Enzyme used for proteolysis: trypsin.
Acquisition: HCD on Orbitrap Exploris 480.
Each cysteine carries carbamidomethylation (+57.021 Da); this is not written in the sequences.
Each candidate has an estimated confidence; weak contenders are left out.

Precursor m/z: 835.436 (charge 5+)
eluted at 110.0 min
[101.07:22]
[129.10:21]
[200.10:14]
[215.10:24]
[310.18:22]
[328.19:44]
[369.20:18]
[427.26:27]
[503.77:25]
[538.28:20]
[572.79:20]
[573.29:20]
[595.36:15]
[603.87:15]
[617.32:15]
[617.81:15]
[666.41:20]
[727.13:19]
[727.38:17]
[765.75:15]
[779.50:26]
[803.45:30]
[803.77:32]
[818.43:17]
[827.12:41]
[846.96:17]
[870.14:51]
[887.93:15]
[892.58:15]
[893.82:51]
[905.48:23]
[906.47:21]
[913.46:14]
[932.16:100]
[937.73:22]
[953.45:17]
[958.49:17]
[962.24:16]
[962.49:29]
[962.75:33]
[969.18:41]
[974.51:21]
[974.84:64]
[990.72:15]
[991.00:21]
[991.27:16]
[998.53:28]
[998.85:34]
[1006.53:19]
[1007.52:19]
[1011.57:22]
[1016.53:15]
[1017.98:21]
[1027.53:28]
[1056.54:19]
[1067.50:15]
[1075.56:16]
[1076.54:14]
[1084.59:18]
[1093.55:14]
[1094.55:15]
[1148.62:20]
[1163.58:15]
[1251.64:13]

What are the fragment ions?
y3 +GHR	369.20
y5 +IL	595.36
y6 +A	666.41
y7 +I	779.50
y8 +I	892.58
y11^2 +DKA	603.87
y16^2	846.96
y21^3	765.75
y22^3 +L	803.45
y23^3 +A	827.12
y24^3 +E	870.14
y25^3 +A	893.82
y26^3 +D	932.16
y27^3 +Q	974.84
y28^3 +A	998.53
y29^3 +S	1027.53
y30^3 +S	1056.54
b2 +[Acetyl]-AT	215.10
b3 +L	328.19
b4 +V	427.26
b8	905.48
b9 +T	1006.53
b9^2	503.77
b10 +S	1093.55
b12 +SA	1251.64
b31^3	1094.55
b3-H2O	310.18
b10-H2O	1075.56
b10-NH3	1076.54
b10-H2O^2	538.28
b11-NH3	1163.58
b12-H2O^2	617.32
b12-NH3^2	617.81
int. AQ	200.10
Imm-Q	101.07

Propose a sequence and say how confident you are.
[Acetyl]-ATLVVHNQTSSAQDAEALQQAFKGWGADDKAIIAILGHR
Confidence: confident, 99%